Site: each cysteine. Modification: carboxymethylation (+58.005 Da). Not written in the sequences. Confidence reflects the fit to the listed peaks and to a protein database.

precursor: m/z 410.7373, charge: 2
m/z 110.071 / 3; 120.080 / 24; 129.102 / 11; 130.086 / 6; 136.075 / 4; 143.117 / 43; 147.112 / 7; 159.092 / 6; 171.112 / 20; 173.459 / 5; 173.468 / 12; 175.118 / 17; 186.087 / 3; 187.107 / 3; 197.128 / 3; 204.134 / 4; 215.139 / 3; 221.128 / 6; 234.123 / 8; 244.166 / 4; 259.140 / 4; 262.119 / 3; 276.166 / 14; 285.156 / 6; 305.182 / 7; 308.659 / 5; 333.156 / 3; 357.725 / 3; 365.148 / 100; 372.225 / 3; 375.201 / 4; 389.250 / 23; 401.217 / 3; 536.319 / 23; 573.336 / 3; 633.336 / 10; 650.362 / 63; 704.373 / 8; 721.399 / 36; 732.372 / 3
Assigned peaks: imm(F) = 120.080 | a2 = 143.117 | b2 = 171.112 | y1 = 175.118 | int(AN) = 186.087 | int(LT-H2O) = 197.128 | int(LT) = 215.139 | int(NF-CO) = 234.123 | y2-NH3 = 259.140 | int(NF) = 262.119 | y2 = 276.166 | b3 = 285.156 | int(ANF) = 333.156 | y3-NH3 = 372.225 | int(NFL) = 375.201 | y3 = 389.250 | y4 = 536.319 | y5-NH3 = 633.336 | y5 = 650.362 | y6-NH3 = 704.373 | y6 = 721.399
Candidate sequences:
- VANFLTR | confident
PTMs: none
Formula: C37H61N11O10
Calculated monoisotopic mass: 819.4603 Da
Precursor mass error: -0.3 ppm
Backbone bonds with an ion: 6 of 6
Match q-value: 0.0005
Observed mass: 819.460 Da

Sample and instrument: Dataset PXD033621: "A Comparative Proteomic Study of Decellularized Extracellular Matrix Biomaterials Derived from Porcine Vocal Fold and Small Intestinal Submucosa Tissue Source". Derived from Sus scrofa. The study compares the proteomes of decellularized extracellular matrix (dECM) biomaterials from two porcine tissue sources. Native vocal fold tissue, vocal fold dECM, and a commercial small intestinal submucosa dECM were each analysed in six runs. Sample conditions: material: vocal fold; treatment: native (not decellularized). Protease: trypsin. Acquisition instrument: Orbitrap Fusion.